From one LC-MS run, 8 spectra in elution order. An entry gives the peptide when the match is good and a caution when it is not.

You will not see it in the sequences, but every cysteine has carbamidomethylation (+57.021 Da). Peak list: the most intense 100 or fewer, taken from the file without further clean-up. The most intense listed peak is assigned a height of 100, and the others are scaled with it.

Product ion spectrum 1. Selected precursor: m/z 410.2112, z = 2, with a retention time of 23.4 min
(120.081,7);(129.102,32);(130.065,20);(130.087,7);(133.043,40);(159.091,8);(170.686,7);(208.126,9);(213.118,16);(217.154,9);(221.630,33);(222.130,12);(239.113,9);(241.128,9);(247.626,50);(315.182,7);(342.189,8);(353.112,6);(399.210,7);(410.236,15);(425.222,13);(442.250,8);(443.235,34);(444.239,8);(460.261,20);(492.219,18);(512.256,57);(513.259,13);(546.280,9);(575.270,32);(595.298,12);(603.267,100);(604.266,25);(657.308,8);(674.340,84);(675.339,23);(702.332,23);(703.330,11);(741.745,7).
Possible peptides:
* RGQTCVV (90%)
Peak assignments:
ion	m/z
b5	603.267
a6	674.340
imm. C(cam)	133.043
b4	443.235
a5	575.270
b5 isotope	604.266
a6 isotope	675.339
b6	702.332
b4-H2O^2	213.118
b4-H2O	425.222
b6 isotope	703.330
y2	217.154
b4 isotope	444.239
b3	342.189

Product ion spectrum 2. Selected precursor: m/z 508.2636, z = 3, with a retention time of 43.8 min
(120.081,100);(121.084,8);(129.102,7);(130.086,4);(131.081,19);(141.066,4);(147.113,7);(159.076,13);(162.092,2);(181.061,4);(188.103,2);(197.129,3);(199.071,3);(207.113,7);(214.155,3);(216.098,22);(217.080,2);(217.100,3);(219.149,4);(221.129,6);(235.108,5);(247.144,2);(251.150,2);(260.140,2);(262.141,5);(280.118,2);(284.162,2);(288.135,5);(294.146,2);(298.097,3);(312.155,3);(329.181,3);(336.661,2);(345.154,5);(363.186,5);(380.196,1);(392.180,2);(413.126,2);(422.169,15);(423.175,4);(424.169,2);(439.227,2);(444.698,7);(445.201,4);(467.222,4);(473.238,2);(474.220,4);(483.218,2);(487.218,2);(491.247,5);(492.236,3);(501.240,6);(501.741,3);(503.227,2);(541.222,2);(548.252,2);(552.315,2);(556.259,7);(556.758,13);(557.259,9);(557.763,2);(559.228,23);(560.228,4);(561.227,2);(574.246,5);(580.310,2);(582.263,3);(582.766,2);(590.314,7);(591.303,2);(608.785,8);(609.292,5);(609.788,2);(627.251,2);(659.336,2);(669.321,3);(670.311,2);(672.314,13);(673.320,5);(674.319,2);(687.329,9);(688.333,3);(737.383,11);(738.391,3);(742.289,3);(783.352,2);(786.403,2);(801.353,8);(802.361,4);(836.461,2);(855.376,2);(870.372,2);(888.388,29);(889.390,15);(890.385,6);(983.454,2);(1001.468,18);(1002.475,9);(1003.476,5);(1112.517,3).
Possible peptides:
* KNEDSLVFVQTDK (99%)
Peak assignments:
ion	m/z
imm. F	120.081
y6	737.383
b6	687.329
imm. F isotope	121.084
y1-H2O	129.102
y1	147.113
y5	590.314
y2	262.141
b4-H2O^2	235.108
y4	491.247
y3	363.186
b5	574.246
y4-NH3	474.220
y1-NH3	130.086
y6 isotope	738.391
internal VQT	329.181
b6-H2O	669.321
b6 isotope	688.333
b7	786.403
b4	487.218
y4-H2O	473.238
b6-NH3	670.311
y7	836.461
a6	659.336

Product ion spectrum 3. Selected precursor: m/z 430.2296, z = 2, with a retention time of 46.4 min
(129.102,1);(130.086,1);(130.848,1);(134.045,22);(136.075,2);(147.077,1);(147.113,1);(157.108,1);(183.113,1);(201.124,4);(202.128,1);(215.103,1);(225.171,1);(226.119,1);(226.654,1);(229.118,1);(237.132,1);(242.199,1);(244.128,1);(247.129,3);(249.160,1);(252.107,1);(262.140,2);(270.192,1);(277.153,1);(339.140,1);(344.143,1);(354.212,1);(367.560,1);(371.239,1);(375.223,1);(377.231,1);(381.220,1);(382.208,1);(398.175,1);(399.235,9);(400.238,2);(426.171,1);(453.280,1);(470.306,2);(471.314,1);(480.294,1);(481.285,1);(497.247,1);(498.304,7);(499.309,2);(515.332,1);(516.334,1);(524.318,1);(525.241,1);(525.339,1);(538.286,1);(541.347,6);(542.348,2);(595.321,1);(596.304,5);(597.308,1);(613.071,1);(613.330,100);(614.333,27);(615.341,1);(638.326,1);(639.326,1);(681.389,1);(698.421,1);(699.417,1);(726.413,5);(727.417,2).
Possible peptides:
* RLEVDID (99%)
Peak assignments:
ion	m/z
b5	613.330
b5 isotope	614.333
y1	134.045
b3	399.235
b4	498.304
b5-NH3	596.304
b6	726.413
y2	247.129
a4	470.306
b6 isotope	727.417
b3 isotope	400.238
b4 isotope	499.309
b5-NH3 isotope	597.308
b2	270.192
a6	698.421
a3	371.239
internal VD	215.103
b3-NH3	382.208
b4-H2O	480.294
b5-H2O	595.321
y2-H2O	229.118
a4 isotope	471.314
b3-H2O	381.220
b5 2nd isotope	615.341
y3-H2O	344.143
a2	242.199

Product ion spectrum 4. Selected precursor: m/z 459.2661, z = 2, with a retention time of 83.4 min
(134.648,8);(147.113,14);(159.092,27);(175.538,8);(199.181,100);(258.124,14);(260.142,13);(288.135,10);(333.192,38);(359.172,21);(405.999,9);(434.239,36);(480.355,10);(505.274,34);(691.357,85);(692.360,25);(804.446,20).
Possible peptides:
* IIWATWK (99%)
Peak assignments:
ion	m/z
a2	199.181
y5	691.357
y2	333.192
y3	434.239
y4	505.274
imm. W	159.092
y5 isotope	692.360
internal WAT	359.172
y6	804.446
y1	147.113
internal WA	258.124
internal TW	288.135

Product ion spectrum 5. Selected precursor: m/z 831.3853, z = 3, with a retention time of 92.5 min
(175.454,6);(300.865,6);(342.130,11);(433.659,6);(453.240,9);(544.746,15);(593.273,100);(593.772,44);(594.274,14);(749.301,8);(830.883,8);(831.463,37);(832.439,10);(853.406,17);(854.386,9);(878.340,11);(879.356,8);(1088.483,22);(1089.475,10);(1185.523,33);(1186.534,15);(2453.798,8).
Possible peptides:
* AAEEPNAAVPDEIPPLEGDEDASR (60%)
Peak assignments:
ion	m/z
y11^2	593.273
y11^2 isotope	593.772
y11	1185.523
y10	1088.483
b9	853.406
y10^2	544.746
y11 isotope	1186.534
y11^2 2nd isotope	594.274
internal PDE	342.130
y8	878.340
y7	749.301

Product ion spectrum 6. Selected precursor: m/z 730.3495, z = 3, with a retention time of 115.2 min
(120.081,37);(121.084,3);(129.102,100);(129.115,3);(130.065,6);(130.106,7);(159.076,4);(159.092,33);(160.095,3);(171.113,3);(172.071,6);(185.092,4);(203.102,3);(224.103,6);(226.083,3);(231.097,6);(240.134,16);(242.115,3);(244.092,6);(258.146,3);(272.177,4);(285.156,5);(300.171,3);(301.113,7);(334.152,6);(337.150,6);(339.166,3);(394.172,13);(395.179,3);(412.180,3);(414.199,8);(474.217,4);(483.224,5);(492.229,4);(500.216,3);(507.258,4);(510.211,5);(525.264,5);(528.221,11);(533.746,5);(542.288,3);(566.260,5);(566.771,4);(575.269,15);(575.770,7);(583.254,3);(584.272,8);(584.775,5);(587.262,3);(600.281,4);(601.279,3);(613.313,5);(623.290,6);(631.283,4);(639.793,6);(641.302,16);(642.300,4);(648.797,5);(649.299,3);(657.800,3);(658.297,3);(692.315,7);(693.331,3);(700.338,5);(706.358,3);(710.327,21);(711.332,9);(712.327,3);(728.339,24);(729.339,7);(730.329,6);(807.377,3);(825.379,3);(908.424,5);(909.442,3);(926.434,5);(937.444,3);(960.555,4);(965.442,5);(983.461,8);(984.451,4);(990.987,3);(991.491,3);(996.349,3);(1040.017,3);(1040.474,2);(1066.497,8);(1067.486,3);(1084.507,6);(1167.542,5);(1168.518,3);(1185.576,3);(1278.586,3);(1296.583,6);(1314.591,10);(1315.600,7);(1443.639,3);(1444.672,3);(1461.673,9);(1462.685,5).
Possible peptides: no reliable match

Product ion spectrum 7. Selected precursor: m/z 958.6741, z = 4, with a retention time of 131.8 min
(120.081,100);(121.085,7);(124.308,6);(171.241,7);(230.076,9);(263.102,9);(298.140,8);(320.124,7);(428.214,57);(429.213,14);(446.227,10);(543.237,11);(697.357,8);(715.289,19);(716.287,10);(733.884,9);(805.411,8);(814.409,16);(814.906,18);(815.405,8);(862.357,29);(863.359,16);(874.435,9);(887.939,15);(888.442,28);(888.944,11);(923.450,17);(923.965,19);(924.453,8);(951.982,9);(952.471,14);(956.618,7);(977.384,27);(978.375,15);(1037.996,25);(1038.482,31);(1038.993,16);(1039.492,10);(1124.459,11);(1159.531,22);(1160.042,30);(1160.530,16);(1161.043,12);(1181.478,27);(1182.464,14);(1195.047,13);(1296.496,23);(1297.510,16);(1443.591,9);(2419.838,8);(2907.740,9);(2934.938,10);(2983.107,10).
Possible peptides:
* VGPEADKYRLTYAYFAGGDAGDAFDGFDFGDDPSD(-h2o)K (20%)
* VGPEADKYRLTYAYFAGGDAGDAFDGFDFGDDPS(-h2o)DK (15%)
Peak assignments (best match):
ion	m/z
imm. F	120.081
y4	428.214
b22^2 isotope	1160.042
y8	862.357
b15^2 isotope	888.442
y9	977.384
y11	1181.478
b19^2	1037.996
y12	1296.496
b22^2	1159.531
y7	715.289
b14^2 isotope	814.906
b16^2	923.450
b14^2	814.409
y12 isotope	1297.510
y8 isotope	863.359
b15^2	887.939
b23^2	1195.047
b15^2 2nd isotope	888.944
y5	543.237
y10	1124.459
y7 isotope	716.287
b17^2	951.982
internal FD	263.102
y13	1443.591
internal GGD	230.076
internal PEA	298.140
b14-H2O^2	805.411
b14^2 2nd isotope	815.405
b7	697.357
imm. F isotope	121.085
internal FDG	320.124

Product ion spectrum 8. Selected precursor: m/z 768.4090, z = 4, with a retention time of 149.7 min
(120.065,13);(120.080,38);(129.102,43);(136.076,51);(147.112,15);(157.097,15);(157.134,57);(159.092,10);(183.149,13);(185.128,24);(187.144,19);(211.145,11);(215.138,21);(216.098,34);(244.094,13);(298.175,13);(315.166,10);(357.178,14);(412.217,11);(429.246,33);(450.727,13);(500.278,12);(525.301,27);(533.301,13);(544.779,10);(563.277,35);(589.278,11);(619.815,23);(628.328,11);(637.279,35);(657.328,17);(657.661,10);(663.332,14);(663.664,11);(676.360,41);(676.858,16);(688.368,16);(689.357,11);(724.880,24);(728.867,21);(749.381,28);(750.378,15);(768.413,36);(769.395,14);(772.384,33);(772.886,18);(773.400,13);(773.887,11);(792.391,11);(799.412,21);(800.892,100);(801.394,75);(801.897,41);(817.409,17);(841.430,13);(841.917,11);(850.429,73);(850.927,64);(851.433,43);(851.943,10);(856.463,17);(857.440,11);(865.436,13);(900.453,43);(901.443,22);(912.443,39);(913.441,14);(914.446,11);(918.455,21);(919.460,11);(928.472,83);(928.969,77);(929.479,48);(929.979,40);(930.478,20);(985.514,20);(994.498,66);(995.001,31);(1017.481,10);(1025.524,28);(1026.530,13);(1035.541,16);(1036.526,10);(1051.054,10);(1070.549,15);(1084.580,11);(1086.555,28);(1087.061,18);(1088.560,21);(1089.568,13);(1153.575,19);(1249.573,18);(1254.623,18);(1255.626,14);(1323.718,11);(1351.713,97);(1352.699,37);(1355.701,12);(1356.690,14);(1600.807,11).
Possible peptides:
* ALPLSNLYETLGVVGSTTTQLYTDRTEK (90%)
Peak assignments:
ion	m/z
y14^2	800.892
y17^2	928.472
y17^2 isotope	928.969
y14^2 isotope	801.394
y15^2	850.429
y15^2 isotope	850.927
a2	157.134
imm. Y	136.076
y1-H2O	129.102
y15^2 2nd isotope	851.433
y14^2 2nd isotope	801.897
y7	912.443
y13^2	772.384
y6	749.381
y8	1025.524
internal PLSNL	525.301
b2	185.128
y12^2	728.867
y9	1153.575
y10	1254.623
y13^2 isotope	772.886
internal PLSNLY	688.368
y19^2	1035.541
y1	147.112
y6 isotope	750.378
y7 isotope	913.441
y10 isotope	1255.626
y15-H2O^2	841.430
y4	533.301
y8 isotope	1026.530
internal PLS	298.175
y15-NH3^2	841.917
y7 2nd isotope	914.446
y14-NH3^2	792.391
internal PLSN	412.217
b10-H2O	1084.580
internal LSN	315.166

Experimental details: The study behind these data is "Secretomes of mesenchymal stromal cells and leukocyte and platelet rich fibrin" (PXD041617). The specimen is from Homo sapiens. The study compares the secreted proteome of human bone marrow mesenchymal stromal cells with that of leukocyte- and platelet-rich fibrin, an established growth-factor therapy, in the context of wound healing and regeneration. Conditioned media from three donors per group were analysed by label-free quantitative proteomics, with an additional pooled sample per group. Recorded for this sample: material: L-PRF conditioned medium; extract: conditioned medium, 3 kDa ultrafiltration. Peptides were generated by digestion with trypsin. MS2 spectra: HCD, acquired on LTQ Orbitrap Elite.